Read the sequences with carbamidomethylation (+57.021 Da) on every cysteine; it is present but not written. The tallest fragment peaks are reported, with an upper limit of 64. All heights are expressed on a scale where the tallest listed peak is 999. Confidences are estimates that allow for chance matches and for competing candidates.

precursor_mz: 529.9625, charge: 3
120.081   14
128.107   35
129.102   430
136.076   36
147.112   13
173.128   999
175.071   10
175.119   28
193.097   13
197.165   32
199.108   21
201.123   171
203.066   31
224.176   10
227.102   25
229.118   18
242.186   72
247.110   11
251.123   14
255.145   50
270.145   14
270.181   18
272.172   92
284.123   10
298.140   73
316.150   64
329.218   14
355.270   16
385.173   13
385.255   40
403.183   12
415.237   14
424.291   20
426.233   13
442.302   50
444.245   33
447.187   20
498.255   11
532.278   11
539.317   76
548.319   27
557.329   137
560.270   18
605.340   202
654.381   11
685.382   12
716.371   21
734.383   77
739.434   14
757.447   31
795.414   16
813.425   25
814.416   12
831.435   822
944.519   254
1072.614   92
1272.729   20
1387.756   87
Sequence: SLDSLKLPEGYIPR
Est. probability: 99%
Theoretical neutral mass: 1586.8668 Da; Share of listed intensity explained: 80%; Bond coverage: 12 of 13; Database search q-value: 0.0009; Protein match: RNA helicase Mov10l1 (Mov10l1, Q99MV5); Taxon: Mus musculus; Specificity: one end was not made by the enzyme; Order taken from the database: S1-L2
Fragment matches:
imm. Y: 136.076
a(2): 173.128
DS-CO internal: 175.071
y(1): 175.119
PE-CO internal: 199.108
b(2): 201.123
DS internal: 203.066
PE internal: 227.102
LD internal: 229.118
LK internal: 242.186
y(2)-NH3: 255.145
y(2): 272.172
PEG internal: 284.123
b(3)-H2O: 298.140
b(3): 316.150
SLK internal: 329.218
LKL internal: 355.270
b(4)-H2O: 385.173
y(3): 385.255
b(4): 403.183
SLKL internal: 442.302
DSLK internal: 444.245
PEGY internal: 447.187
b(5)-H2O: 498.255
y(4): 548.319
PEGYI internal: 560.270
y(5): 605.340
y(12)-H2O^2: 685.382
y(6)-H2O: 716.371
y(6): 734.383
b(7)-H2O: 739.434
b(7): 757.447
y(7)-H2O: 813.425
y(7)-NH3: 814.416
y(7): 831.435
y(8): 944.519
y(9): 1072.614
y(11): 1272.729
y(12): 1387.756

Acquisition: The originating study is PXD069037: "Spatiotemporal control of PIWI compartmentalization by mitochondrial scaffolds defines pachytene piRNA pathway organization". This sample is of Mus musculus origin. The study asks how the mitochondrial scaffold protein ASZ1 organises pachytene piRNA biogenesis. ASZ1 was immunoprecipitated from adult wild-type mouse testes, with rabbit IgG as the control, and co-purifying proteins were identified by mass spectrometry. Digestion was done with trypsin. Instrument = Q Exactive. Processing: isotope clusters collapsed and converted to charge 1; other peaks left as measured.